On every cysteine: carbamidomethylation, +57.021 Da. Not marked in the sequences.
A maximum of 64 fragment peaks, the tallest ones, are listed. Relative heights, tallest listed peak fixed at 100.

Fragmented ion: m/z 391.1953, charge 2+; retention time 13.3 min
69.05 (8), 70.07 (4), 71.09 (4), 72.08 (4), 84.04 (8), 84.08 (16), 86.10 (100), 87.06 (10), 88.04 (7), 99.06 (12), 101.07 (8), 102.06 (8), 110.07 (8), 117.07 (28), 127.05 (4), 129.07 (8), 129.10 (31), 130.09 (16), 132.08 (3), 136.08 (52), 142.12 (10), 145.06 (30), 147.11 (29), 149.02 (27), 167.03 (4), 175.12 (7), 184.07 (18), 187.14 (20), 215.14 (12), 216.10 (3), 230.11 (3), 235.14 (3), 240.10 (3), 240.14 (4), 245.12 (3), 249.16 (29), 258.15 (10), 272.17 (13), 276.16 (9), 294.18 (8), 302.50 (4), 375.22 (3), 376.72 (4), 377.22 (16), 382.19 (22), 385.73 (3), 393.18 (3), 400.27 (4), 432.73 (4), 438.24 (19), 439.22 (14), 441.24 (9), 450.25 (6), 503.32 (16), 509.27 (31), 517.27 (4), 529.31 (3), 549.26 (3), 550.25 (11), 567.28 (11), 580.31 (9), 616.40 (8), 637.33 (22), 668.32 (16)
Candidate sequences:
  GSGAAGSFK | secure
Mods: none
Molecular formula: C33H52N10O12
Calculated mass: 780.3766 Da
Measured neutral mass: 780.376 Da
Order taken from the database: G1-S2, G6-S7
What each peak is:
- 84.08: imm. K-NH3
- 117.07: a2
- 127.05: b2-H2O
- 129.10: y1-H2O
- 130.09: y1-NH3
- 145.06: b2
- 147.11: y1
- 184.07: b3-H2O
- 216.10: SGA internal
- 294.18: y2
- 382.19: p-H2O++
- 438.24: y4
- 509.27: y5
- 580.31: y6
- 637.33: y7

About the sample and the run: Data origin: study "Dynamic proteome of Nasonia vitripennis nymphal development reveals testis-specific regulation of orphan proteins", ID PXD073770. Sample: Nasonia vitripennis. The peptides result from digestion with trypsin. Acquisition instrument: Q Exactive HF.